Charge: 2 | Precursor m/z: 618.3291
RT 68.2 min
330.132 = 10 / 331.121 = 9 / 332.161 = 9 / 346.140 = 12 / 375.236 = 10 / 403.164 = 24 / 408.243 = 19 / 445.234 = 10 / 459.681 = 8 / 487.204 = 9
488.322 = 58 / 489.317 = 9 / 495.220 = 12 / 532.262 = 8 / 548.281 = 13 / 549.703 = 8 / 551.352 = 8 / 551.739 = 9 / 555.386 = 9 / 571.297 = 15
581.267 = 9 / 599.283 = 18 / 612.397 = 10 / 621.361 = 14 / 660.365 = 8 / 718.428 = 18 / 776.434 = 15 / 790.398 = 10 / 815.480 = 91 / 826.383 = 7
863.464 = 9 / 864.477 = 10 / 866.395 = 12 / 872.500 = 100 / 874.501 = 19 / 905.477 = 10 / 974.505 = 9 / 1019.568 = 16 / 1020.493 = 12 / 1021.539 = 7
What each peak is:
- 346.140: b3-H2O
- 375.236: y3
- 403.164: b4-H2O
- 408.243: y7^2
- 488.322: y4
- 599.283: b6-H2O
- 718.428: y6
- 815.480: y7
- 872.500: y8
- 974.505: b9
- 1019.568: y9
Candidate: ESFGPVMIISR
Est. probability: 0.99
Mods: none; Chemical formula: C55H90N14O16S; Mass error: +4.6 ppm; Protein's organism: Homo sapiens; Neutral mass: 1234.644 Da

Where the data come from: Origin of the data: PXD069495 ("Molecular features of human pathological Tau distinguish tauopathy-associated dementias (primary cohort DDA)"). Species sampled: Homo sapiens. The peptides result from digestion with trypsin. The mass spectrometer used for acquisition was timsTOF Pro.